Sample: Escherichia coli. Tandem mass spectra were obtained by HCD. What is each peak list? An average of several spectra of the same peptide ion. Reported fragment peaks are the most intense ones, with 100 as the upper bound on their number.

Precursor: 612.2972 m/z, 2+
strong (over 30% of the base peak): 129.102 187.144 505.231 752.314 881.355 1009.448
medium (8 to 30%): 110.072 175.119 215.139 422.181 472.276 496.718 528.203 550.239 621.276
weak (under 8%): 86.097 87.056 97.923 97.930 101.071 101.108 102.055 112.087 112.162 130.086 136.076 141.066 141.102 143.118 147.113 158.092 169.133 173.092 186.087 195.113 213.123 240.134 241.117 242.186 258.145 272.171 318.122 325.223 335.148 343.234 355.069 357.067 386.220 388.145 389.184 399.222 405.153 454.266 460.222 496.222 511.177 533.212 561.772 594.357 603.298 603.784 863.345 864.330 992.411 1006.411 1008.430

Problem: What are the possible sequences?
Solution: TLKEMAQSC(cam)R
Conf.: confident, 99%
Other contenders: none in contention

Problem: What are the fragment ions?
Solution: imm L/I = 86.097 | imm Q = 101.071 | imm K = 101.108 | imm E = 102.055 | imm R-NH3 = 112.087 | y1-NH3 = 158.092 | y1 = 175.119 | a2 = 187.144 | b2 = 215.139 | internal KE-H2O = 240.134 | internal LK = 242.186 | internal KE = 258.145 | y2-NH3 = 318.122 | b3-H2O = 325.223 | y2 = 335.148 | b3 = 343.234 | internal KEM = 389.184 | y3-NH3 = 405.153 | y3 = 422.181 | b4-H2O = 454.266 | internal KEMA = 460.222 | b4 = 472.276 | y8-H2O++ = 496.222 | y8-NH3++ = 496.718 | y8++ = 505.231 | y4-NH3 = 533.212 | y4 = 550.239 | y9++ = 561.772 | precursor-NH3++ = 603.784 | y5 = 621.276 | y6 = 752.314 | y7-H2O = 863.345 | y7-NH3 = 864.330 | y7 = 881.355 | y8 = 1009.448

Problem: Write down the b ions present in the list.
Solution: b2, b3 and b4.

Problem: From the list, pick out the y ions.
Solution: y1, y2, y3, y4, y5, y6, y7, y8 and y9.